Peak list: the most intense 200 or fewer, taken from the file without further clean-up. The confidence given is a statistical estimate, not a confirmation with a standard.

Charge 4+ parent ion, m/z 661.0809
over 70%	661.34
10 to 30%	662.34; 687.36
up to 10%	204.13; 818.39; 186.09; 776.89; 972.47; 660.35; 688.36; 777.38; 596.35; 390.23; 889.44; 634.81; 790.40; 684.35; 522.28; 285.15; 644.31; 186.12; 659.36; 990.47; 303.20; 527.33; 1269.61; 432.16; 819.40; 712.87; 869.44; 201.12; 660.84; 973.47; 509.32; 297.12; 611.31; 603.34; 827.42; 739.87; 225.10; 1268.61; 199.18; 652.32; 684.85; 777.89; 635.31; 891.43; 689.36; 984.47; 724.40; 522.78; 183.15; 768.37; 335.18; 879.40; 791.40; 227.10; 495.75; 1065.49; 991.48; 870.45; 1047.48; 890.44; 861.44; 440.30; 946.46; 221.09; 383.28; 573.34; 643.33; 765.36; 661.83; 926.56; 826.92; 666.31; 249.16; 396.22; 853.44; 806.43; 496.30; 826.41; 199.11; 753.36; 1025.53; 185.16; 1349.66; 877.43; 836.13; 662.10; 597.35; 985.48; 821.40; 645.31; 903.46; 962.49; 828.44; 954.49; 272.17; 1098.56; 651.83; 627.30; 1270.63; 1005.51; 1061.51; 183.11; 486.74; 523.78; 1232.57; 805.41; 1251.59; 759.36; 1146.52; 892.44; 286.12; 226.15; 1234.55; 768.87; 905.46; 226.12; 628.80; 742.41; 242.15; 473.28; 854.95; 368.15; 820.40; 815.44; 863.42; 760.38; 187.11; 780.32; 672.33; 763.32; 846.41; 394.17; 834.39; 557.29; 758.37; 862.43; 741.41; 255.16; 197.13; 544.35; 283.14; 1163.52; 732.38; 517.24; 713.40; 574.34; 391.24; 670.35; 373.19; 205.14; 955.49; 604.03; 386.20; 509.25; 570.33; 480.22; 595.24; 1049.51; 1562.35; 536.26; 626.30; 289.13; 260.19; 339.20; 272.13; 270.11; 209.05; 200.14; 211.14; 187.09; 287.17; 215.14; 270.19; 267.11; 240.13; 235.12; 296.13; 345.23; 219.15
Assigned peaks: 204.13 (y2 +GK), 303.20 (y3 +V), 390.23 (y4 +S), 603.34 (y6 +NV), 732.38 (y7 +E), 869.44 (y8 +H), 984.47 (y9 +D), 1268.61 (y12 +GNL), 634.81 (y12^2+), 684.35 (y13^2+ +V), 776.89 (y15^2+ +GQ), 652.32 (y19^3+), 270.19 (b2 +RI), 383.28 (b3 +L), 440.30 (b4 +G), 527.33 (b5 +S), 687.36 (b6 +C(cam)), 818.39 (b7 +M), 889.44 (b8 +A), 990.47 (b9 +T), 495.75 (b9^2+), 186.12 (y2-H2O), 187.11 (y2-NH3), 1251.59 (y12-NH3), 626.30 (y12-NH3^2+), 1349.66 (y13-H2O), 739.87 (y14-NH3^2+), 768.37 (y15-NH3^2+), 903.46 (y18-H2O^2+), 509.32 (b5-H2O), 255.16 (b5-H2O^2+), 335.18 (b6-H2O^2+), 972.47 (b9-H2O), 486.74 (b9-H2O^2+), 946.46 (b18-H2O^2+), 659.36 (a6), 790.40 (a7), 861.44 (a8), 962.49 (a9), 183.11 (internal-TV-H2O), 186.09 (internal-GQ), 201.12 (internal-TV), 285.15 (internal-VGQ), 386.20 (internal-TVGQ), 480.22 (internal-NLDH), 187.09 (internal-GQ isotope), 205.14 (y2 isotope), 391.24 (y4 isotope), 635.31 (y12^2+ isotope), 684.85 (y13^2+ isotope), 688.36 (b6 isotope), 689.36 (b6 2nd isotope), 768.87 (y15-NH3^2+ isotope), 791.40 (a7 isotope), 819.40 (b7 isotope), 820.40 (b7 2nd isotope), 870.45 (y8 isotope), 890.44 (b8 isotope), 973.47 (b9-H2O isotope), 985.48 (y9 isotope), 991.48 (b9 isotope), 1269.61 (y12 isotope)
Possible identities:
* RILGSC(cam)MATVGQVGNLDHENVSVGK | 99%
Mods: carbamidomethylation on C6 | Molecular formula: C109H185N35O37S2 | Calculated monoisotopic mass: 2640.3112 Da | Matched intensity: 37% | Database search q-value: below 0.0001 | Observed mass: 2640.294 Da | Residues the ladder does not order: R1-I2, G11-Q12, G14-L16, N20-V21, G24-K25

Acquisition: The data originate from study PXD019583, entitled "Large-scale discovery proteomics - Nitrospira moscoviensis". The sample comes from Nitrospira moscoviensis. The sample: run type: fraction series; strain: M-1; genome: NZ_CP011801.1; material: cells; medium: NOB mineral salts medium with nitrite; setting: membrane bioreactor, steady state; extract: soluble protein fraction, high pH reversed-phase fractionated; fraction: high pH fraction 6. Proteolytic enzyme: trypsin. MS/MS acquired on Q Exactive.